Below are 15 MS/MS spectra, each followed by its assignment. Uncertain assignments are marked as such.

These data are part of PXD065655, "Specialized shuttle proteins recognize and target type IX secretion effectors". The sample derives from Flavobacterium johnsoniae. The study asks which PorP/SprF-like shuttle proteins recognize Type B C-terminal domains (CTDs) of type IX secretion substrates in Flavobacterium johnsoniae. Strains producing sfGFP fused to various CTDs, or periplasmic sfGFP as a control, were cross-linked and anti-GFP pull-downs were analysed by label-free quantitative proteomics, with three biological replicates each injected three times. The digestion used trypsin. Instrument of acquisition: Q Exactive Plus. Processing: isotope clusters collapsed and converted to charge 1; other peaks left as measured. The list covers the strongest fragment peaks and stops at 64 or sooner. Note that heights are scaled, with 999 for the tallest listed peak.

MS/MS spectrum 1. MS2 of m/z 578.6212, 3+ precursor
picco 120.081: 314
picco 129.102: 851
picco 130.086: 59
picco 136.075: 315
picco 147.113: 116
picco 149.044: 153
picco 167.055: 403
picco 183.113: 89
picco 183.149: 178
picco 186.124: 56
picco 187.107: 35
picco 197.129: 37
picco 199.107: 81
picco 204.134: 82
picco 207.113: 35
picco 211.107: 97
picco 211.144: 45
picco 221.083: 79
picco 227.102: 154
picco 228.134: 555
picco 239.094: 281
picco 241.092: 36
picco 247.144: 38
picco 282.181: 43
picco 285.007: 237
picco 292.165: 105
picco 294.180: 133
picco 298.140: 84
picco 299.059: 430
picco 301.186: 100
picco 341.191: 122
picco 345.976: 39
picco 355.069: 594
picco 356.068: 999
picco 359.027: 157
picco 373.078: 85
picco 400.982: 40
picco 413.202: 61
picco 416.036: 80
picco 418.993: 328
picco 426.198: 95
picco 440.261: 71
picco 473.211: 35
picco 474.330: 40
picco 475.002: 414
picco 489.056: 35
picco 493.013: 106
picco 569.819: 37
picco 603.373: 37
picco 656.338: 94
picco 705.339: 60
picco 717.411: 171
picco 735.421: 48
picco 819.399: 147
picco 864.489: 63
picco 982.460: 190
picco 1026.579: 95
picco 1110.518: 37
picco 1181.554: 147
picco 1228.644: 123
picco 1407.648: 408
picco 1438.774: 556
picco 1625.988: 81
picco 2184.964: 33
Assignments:
m/z 147.113: y1
m/z 341.191: y2
m/z 440.261: y3
m/z 656.338: y5
m/z 819.399: y6
m/z 982.460: y7
m/z 1110.518: y8
m/z 1181.554: y9
m/z 1407.648: y11
m/z 228.134: b2
m/z 129.102: y1-H2O
m/z 130.086: y1-NH3
m/z 211.107: b2-NH3
m/z 298.140: internal-PEA
m/z 426.198: internal-PEAQ
m/z 136.075: imm. Y
Match: LNVPEAQYYTDVH[Carbamidomethyl]K
Conf.: 0.75
Next best: -

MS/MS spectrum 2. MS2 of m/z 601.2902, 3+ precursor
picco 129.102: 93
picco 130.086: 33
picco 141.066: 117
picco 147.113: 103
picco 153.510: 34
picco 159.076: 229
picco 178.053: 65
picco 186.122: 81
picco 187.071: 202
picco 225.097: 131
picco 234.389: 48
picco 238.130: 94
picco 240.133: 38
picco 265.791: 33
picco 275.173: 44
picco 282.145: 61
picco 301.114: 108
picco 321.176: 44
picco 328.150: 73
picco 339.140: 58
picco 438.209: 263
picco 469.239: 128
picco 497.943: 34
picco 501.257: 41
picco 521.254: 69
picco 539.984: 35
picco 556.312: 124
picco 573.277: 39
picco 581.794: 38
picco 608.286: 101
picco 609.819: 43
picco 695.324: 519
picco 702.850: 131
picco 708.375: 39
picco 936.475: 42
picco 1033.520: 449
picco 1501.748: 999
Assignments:
m/z 147.113: y1
m/z 321.176: y3
m/z 521.254: y5
m/z 608.286: y6
m/z 695.324: y7
m/z 936.475: y10
m/z 1033.520: y11
m/z 609.819: y12^2
m/z 702.850: y14^2
m/z 1501.748: y15
m/z 501.257: y15^3
m/z 187.071: b2
m/z 301.114: b3
m/z 129.102: y1-H2O
m/z 130.086: y1-NH3
m/z 159.076: a2
m/z 240.133: internal-PAA
m/z 469.239: internal-PGEK[Carbamidomethyl]
Match: GENPGEK[Carbamidomethyl]PAAVSSAESSK
Conf.: 0.60
Next best: GENPGE[Carbamidomethyl]KPAAVSSAESSK, probability 0.15
Localization is not certain.

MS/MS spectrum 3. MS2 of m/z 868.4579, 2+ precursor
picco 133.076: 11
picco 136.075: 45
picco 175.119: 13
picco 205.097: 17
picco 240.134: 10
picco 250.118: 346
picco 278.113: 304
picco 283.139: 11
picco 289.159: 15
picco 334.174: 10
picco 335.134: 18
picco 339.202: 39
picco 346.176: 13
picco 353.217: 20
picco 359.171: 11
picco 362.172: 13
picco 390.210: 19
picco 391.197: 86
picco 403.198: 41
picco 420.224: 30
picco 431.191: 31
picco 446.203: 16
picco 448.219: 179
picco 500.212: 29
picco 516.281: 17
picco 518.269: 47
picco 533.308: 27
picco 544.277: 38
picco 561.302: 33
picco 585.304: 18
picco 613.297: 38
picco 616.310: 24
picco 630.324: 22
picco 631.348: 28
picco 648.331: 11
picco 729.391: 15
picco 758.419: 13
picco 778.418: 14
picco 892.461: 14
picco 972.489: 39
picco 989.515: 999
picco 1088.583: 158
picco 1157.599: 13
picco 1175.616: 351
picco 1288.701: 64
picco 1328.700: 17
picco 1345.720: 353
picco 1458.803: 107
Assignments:
m/z 175.119: y1
m/z 289.159: y2
m/z 390.210: y3
m/z 518.269: y4
m/z 631.348: y5
m/z 778.418: y6
m/z 892.461: y7
m/z 989.515: y8
m/z 1088.583: y9
m/z 1175.616: y10
m/z 1288.701: y11
m/z 1345.720: y12
m/z 1458.803: y13
m/z 278.113: b2
m/z 391.197: b3
m/z 448.219: b4
m/z 561.302: b5
m/z 648.331: b6
m/z 972.489: y8-NH3
m/z 1157.599: y10-H2O
m/z 630.324: b6-H2O
m/z 729.391: b7-H2O
m/z 1328.700: b12-H2O
m/z 250.118: a2
m/z 420.224: a4
m/z 533.308: a5
m/z 334.174: internal-YIG
m/z 359.171: internal-PNF
m/z 136.075: imm. Y
Match: [Carbamidomethyl]-GYIGLSVPNFIQTNR
Conf.: 0.60
Next best: -

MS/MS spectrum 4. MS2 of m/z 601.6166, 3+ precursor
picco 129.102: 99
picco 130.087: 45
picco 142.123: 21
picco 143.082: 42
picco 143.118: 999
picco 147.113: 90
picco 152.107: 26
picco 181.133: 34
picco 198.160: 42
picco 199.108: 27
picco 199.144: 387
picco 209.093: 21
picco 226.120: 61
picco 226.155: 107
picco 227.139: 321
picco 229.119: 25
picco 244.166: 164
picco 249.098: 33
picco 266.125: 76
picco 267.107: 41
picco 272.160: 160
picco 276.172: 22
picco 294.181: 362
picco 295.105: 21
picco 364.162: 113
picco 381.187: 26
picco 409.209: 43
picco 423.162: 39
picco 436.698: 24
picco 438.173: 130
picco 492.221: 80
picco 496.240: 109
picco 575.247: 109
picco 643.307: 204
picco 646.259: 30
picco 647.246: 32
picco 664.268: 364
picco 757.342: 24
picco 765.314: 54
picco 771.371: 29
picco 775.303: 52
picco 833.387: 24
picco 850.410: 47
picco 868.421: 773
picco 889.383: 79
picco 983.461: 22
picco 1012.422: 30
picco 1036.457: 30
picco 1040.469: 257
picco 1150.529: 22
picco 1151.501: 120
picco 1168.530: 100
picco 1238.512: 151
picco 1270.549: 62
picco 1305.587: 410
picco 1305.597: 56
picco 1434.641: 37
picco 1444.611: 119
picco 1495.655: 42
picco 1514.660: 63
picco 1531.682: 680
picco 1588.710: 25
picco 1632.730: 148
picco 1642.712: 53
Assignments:
m/z 147.113: y1
m/z 294.181: y2
m/z 409.209: y3
m/z 496.240: y4
m/z 643.307: y5
m/z 771.371: y6
m/z 868.421: y7
m/z 1040.469: y9
m/z 1168.530: y10
m/z 1305.587: y11
m/z 1434.641: y12
m/z 1531.682: y13
m/z 1632.730: y14
m/z 272.160: b2
m/z 129.102: y1-H2O
m/z 130.087: y1-NH3
m/z 276.172: y2-H2O
m/z 850.410: y7-H2O
m/z 1151.501: y10-NH3
m/z 1514.660: y13-NH3
m/z 757.342: y13-H2O^2
m/z 143.118: a1
m/z 244.166: a2
m/z 199.108: internal-TP
m/z 226.120: internal-PQ
m/z 249.098: internal-EH-H2O
m/z 266.125: internal-HQ
m/z 267.107: internal-EH
m/z 364.162: internal-PEH
m/z 438.173: internal-HQGD
m/z 492.221: internal-PEHQ
m/z 575.247: internal-PQFSD
m/z 664.268: internal-PEHQGD
Match: [Carbamidomethyl]-LTPEHQGDPQFSDFK
Conf.: 0.85
Next best: -
PTMs: carbamidomethylation on the N-terminus
Explained intensity: 75%

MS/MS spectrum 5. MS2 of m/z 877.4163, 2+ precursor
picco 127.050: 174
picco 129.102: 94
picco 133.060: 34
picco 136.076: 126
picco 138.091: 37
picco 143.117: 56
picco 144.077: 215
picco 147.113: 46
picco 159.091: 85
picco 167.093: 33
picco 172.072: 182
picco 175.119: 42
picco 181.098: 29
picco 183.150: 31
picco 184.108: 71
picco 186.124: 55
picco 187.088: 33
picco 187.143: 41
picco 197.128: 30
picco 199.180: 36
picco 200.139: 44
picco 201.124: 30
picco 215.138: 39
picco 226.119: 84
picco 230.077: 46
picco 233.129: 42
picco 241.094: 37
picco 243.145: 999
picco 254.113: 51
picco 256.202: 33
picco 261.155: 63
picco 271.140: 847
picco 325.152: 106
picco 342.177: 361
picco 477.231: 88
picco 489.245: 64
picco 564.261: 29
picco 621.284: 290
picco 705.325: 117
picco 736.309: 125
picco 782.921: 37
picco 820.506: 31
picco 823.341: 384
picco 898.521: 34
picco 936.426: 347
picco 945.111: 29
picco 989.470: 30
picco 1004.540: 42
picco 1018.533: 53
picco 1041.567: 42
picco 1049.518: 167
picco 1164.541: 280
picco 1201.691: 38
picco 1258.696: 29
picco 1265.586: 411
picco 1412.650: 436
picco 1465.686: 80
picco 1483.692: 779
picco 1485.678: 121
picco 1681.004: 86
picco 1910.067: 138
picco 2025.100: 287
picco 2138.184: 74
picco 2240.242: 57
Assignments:
m/z 147.113: y1
m/z 261.155: y2
m/z 477.231: y4
m/z 564.261: y5
m/z 621.284: y6
m/z 736.309: y7
m/z 823.341: y8
m/z 936.426: y9
m/z 1049.518: y10
m/z 1164.541: y11
m/z 1265.586: y12
m/z 1412.650: y13
m/z 1483.692: y14
m/z 172.072: b1
m/z 271.140: b2
m/z 342.177: b3
m/z 489.245: b4
m/z 705.325: b6
m/z 129.102: y1-H2O
m/z 1465.686: y14-H2O
m/z 254.113: b2-NH3
m/z 325.152: b3-NH3
m/z 144.077: a1
m/z 243.145: a2
m/z 201.124: internal-LS
Match: [Carbamidomethyl]-NVAFTDILSDGSSENK
Conf.: 0.85
Next best: -
PTMs: carbamidomethylation on the N-terminus
Explained intensity: 74%

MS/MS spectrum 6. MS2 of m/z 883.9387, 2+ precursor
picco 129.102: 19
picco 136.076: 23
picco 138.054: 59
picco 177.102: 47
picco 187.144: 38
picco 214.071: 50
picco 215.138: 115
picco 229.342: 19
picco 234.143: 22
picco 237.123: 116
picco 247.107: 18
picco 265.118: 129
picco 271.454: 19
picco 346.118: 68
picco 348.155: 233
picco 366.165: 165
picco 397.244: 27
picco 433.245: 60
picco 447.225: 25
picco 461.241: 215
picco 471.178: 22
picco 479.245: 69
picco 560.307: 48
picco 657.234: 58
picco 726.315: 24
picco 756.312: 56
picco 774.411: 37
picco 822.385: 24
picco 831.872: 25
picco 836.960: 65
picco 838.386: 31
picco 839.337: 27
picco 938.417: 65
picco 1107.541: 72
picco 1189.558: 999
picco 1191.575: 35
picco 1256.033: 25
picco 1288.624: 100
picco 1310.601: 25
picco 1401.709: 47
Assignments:
m/z 234.143: y2
m/z 1189.558: y10
m/z 1288.624: y11
m/z 1401.709: y12
m/z 265.118: b2
m/z 366.165: b3
m/z 479.245: b4
m/z 129.102: y1-H2O
m/z 247.107: b2-H2O
m/z 348.155: b3-H2O
m/z 461.241: b4-H2O
m/z 560.307: b5-H2O
m/z 237.123: a2
m/z 187.144: internal-TI-CO
m/z 215.138: internal-TI
m/z 657.234: internal-PED[Carbamidomethyl]EE
m/z 136.076: imm. Y
Match: TYTIVPED[Carbamidomethyl]EEVTVSK
Conf.: 0.10
Next best: TYTIVPEDEE[Carbamidomethyl]VTVSK, probability 0.10; TYTIVPEDE[Carbamidomethyl]EVTVSK, probability 0.10; TYTIVPE[Carbamidomethyl]DEEVTVSK, probability 0.10
Localization is not certain.

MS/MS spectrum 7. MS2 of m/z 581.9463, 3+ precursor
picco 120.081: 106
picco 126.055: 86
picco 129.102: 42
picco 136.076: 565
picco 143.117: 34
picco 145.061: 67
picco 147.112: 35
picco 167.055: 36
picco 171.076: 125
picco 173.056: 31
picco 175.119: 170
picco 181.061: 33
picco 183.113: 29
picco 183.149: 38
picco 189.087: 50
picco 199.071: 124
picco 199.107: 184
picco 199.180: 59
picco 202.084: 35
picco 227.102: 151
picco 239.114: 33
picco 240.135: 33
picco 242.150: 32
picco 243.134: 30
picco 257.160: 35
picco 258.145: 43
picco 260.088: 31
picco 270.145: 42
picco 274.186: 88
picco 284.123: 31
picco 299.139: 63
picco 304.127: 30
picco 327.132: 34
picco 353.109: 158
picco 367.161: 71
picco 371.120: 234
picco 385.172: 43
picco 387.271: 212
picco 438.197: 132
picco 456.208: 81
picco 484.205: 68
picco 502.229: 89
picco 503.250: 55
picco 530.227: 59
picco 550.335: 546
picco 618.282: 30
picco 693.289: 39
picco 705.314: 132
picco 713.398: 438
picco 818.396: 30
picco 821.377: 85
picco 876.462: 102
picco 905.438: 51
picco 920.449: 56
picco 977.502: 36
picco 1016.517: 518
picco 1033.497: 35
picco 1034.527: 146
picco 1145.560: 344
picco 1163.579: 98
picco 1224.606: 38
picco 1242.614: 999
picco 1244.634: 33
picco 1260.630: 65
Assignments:
m/z 175.119: y1
m/z 274.186: y2
m/z 387.271: y3
m/z 550.335: y4
m/z 713.398: y5
m/z 876.462: y6
m/z 977.502: y7
m/z 1034.527: y8
m/z 1163.579: y9
m/z 1260.630: y10
m/z 371.120: b4
m/z 484.205: b5
m/z 257.160: y2-NH3
m/z 1016.517: y8-H2O
m/z 1145.560: y9-H2O
m/z 1242.614: y10-H2O
m/z 199.071: b2-H2O
m/z 353.109: b4-H2O
m/z 189.087: a2
m/z 456.208: a5
m/z 199.107: internal-PE-CO
m/z 227.102: internal-PE
m/z 284.123: internal-PEG
m/z 299.139: internal-YY-CO
m/z 327.132: internal-YY
m/z 385.172: internal-PEGT
m/z 136.076: imm. Y
Match: ESN[Ammonia-loss]GLPEGTYYYIVR
Conf.: 0.75
Next best: -

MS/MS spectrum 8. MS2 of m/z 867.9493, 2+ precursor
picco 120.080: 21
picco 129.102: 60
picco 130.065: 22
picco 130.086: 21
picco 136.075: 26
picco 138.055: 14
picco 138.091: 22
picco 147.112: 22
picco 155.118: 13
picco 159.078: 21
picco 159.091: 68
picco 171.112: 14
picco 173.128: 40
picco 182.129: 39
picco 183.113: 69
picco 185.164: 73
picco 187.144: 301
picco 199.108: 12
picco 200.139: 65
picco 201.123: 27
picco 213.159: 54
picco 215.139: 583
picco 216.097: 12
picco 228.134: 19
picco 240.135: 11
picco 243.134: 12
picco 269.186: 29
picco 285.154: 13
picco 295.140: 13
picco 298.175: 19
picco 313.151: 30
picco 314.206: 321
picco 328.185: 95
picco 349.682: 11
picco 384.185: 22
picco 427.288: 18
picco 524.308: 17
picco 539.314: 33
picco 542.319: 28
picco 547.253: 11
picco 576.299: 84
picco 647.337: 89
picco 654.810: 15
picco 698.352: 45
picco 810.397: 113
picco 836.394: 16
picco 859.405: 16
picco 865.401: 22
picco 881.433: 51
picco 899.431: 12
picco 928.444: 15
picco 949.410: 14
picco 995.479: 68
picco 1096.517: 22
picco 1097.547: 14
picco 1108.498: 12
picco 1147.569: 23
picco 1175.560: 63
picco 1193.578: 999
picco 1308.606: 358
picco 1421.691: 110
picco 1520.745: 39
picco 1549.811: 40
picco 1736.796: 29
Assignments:
m/z 147.112: y1
m/z 576.299: y5
m/z 647.337: y6
m/z 810.397: y7
m/z 881.433: y8
m/z 995.479: y9
m/z 1096.517: y10
m/z 1193.578: y11
m/z 1308.606: y12
m/z 654.810: y12^2
m/z 1421.691: y13
m/z 1520.745: y14
m/z 215.139: b2
m/z 314.206: b3
m/z 427.288: b4
m/z 542.319: b5
m/z 129.102: y1-H2O
m/z 130.086: y1-NH3
m/z 1175.560: y11-H2O
m/z 524.308: b5-H2O
m/z 187.144: a2
m/z 159.078: internal-AS
m/z 171.112: internal-PT-CO
m/z 185.164: internal-LV-CO
m/z 199.108: internal-PT
m/z 213.159: internal-LV
m/z 216.097: internal-TN
m/z 295.140: internal-PTN-H2O
m/z 313.151: internal-PTN
m/z 328.185: internal-VLD
m/z 384.185: internal-PTNA
m/z 547.253: internal-PTNAY
m/z 136.075: imm. Y
Match: TLVLDPTNAYASQS[Formyl]VK
Conf.: 0.45
Next best: TLVLDPTNAYAS[Formyl]QSVK, probability 0.40
Localization is not certain.

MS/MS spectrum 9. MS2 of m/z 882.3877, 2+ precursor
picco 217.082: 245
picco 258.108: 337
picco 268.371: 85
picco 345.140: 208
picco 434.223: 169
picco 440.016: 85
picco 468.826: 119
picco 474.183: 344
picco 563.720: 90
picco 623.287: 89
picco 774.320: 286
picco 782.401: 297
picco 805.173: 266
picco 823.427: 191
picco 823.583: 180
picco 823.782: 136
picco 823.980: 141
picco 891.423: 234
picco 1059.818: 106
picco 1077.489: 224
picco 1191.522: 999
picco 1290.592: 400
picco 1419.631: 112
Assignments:
m/z 434.223: y4
m/z 891.423: y9
m/z 1077.489: y11
m/z 1191.522: y12
m/z 1290.592: y13
m/z 1419.631: y14
m/z 217.082: b2
m/z 345.140: b3
m/z 474.183: b4
m/z 258.108: internal-EQ
Match: SEQEVNS[Formyl]ASNANAGTEK
Conf.: 0.35
Next best: -

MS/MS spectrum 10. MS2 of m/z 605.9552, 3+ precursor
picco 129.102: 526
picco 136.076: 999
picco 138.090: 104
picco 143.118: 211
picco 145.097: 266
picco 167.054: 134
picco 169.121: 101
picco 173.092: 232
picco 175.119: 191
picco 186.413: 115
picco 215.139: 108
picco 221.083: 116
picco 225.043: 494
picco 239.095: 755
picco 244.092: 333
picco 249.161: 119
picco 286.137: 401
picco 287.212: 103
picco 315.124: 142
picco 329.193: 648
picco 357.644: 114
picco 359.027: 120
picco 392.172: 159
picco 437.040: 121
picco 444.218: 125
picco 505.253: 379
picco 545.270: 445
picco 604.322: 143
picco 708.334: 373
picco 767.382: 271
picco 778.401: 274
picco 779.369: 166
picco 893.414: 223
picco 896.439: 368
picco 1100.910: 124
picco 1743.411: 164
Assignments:
m/z 175.119: y1
m/z 329.193: y3
m/z 444.218: y4
m/z 545.270: y5
m/z 708.334: y6
m/z 779.369: y7
m/z 893.414: y8
m/z 173.092: b2
m/z 145.097: a2
m/z 136.076: imm. Y
Match: TAYSTGGAITNAYTN[Deamidated]GPR
Conf.: 0.90
Next best: -
PTMs: deamidation on N15
Explained intensity: 38%

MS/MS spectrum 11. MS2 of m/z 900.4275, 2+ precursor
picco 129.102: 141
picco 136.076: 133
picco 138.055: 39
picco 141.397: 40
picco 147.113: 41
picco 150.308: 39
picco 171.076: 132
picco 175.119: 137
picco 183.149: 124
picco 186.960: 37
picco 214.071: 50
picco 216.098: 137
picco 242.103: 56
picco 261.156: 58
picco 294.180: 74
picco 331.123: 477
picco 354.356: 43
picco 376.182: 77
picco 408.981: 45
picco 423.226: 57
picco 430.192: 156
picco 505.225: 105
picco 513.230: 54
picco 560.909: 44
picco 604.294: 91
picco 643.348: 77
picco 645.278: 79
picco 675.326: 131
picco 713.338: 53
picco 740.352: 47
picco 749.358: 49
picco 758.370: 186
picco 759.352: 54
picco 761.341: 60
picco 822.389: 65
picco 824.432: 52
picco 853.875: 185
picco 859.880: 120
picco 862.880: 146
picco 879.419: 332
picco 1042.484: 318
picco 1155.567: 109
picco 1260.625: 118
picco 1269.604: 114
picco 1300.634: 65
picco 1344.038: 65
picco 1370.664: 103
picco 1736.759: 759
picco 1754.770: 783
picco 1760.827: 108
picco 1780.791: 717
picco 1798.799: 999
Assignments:
m/z 147.113: y1
m/z 261.156: y2
m/z 376.182: y3
m/z 505.225: y4
m/z 604.294: y5
m/z 675.326: y6
m/z 822.389: y7
m/z 879.419: y8
m/z 1042.484: y9
m/z 1155.567: y10
m/z 1269.604: y11
m/z 1370.664: y12
m/z 216.098: b2
m/z 331.123: b3
m/z 430.192: b4
m/z 645.278: b6
m/z 758.370: b7
m/z 129.102: y1-H2O
m/z 513.230: b5-H2O
m/z 740.352: b7-H2O
m/z 136.076: imm. Y
Match: [Carbamidomethyl]-ASDVTNLYGFAVEDNK
Conf.: 0.70
Next best: -

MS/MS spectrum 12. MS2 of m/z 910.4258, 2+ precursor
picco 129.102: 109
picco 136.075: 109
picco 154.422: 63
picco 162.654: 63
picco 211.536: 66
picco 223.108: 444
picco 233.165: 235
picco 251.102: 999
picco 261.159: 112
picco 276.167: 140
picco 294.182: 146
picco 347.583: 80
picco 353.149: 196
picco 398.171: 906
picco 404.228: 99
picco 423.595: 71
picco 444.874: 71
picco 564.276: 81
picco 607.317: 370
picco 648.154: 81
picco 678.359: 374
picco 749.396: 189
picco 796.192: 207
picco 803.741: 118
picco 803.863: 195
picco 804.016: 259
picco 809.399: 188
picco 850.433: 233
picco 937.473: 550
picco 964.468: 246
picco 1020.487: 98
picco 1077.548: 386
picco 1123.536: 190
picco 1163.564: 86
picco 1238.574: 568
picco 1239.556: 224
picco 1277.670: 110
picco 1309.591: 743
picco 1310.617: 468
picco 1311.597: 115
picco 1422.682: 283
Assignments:
m/z 294.182: y2
m/z 607.317: y5
m/z 678.359: y6
m/z 749.396: y7
m/z 850.433: y8
m/z 937.473: y9
m/z 1123.536: y10
m/z 1238.574: y11
m/z 1309.591: y12
m/z 1422.682: y13
m/z 251.102: b2
m/z 398.171: b3
m/z 129.102: y1-H2O
m/z 404.228: y3-H2O
m/z 564.276: b5-H2O
m/z 223.108: a2
m/z 233.165: internal-FI-CO
m/z 261.159: internal-FI
m/z 136.075: imm. Y
Match: SYFIADE[Carbamidomethyl]STAAGQQFK
Conf.: 0.75
Next best: -

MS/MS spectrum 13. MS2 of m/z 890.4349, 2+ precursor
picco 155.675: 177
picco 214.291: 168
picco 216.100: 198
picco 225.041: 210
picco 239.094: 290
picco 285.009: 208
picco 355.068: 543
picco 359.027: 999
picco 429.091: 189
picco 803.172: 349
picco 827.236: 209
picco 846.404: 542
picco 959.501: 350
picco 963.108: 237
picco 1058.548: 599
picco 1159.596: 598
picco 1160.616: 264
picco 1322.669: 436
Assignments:
m/z 846.404: y7
m/z 959.501: y8
m/z 1058.548: y9
m/z 1159.596: y10
m/z 1322.669: y11
m/z 216.100: b2
Match: NTNQYTVLNVD[Carbamidomethyl]QASR
Conf.: 0.35
Next best: -

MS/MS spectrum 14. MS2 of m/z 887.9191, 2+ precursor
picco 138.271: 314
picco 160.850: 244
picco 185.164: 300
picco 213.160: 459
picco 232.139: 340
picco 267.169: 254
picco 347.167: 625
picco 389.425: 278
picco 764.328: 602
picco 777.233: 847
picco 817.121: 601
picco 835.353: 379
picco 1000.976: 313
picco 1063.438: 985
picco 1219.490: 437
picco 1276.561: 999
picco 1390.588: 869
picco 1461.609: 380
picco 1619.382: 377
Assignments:
m/z 347.167: y2
m/z 835.353: y7
m/z 1063.438: y9
m/z 1276.561: y12
m/z 1390.588: y13
m/z 213.160: b2
m/z 185.164: a2
Match: IVTANGGVNNANTSDD[Carbamidomethyl]R
Conf.: 0.35
Next best: -

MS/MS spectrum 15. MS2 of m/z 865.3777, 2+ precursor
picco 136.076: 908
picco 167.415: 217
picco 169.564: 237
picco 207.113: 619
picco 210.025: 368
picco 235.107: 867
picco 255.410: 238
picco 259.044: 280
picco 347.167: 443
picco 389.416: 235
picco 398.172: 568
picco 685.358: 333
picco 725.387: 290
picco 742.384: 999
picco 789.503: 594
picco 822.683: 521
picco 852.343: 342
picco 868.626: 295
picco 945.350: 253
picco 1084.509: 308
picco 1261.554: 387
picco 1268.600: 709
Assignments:
m/z 347.167: y3
m/z 685.358: y7
m/z 1261.554: y11
m/z 235.107: b2
m/z 398.172: b3
m/z 207.113: a2
m/z 136.076: imm. Y
Match: AYYANE[Carbamidomethyl]EM[Oxidation]PAGLGDR
Conf.: 0.10
Next best: AYYANEE[Carbamidomethyl]M[Oxidation]PAGLGDR, probability 0.10; AYYANEEM[Oxidation]PAGLGD[Carbamidomethyl]R, probability 0.05
Localization is not certain.